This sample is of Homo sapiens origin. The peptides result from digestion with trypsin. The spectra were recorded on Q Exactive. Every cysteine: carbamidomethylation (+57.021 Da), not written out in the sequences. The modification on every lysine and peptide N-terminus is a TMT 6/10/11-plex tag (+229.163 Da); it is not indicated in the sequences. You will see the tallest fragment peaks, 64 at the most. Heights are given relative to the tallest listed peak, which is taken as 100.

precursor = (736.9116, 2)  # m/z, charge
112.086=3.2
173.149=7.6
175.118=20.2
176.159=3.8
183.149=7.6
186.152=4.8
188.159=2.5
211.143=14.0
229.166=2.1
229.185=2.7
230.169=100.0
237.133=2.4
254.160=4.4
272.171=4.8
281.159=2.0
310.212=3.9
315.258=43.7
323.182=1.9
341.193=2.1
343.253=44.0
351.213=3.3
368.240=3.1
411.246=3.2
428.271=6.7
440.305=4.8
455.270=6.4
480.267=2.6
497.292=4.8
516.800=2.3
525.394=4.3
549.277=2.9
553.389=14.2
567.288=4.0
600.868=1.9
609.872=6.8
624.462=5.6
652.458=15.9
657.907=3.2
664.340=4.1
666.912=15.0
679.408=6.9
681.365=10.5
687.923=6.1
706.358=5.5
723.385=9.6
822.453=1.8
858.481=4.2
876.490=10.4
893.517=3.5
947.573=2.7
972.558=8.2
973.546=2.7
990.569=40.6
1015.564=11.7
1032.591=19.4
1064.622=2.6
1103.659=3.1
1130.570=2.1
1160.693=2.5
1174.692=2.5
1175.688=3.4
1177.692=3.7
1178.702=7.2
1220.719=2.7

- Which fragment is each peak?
  175.118 -> y1; 428.271 -> y3; 1130.570 -> y9; 343.253 -> b1; 440.305 -> b2; 553.389 -> b3; 652.458 -> b4; 411.246 -> y3-NH3; 497.292 -> y4-H3PO4; 723.385 -> y6-H3PO4; 822.453 -> y7-H3PO4; 1032.591 -> y9-H3PO4; 516.800 -> y9-H3PO4++; 947.573 -> b7-H3PO4; 600.868 -> b9-H3PO4++; 315.258 -> a1; 525.394 -> a3; 624.462 -> a4; 687.923 -> prec-H3PO4++; 310.212 -> int PLV; 112.086 -> immonium R-NH3; 230.169 -> tag ion

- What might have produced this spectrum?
  LPLVPES[Phospho]PRR
Match probability: 98%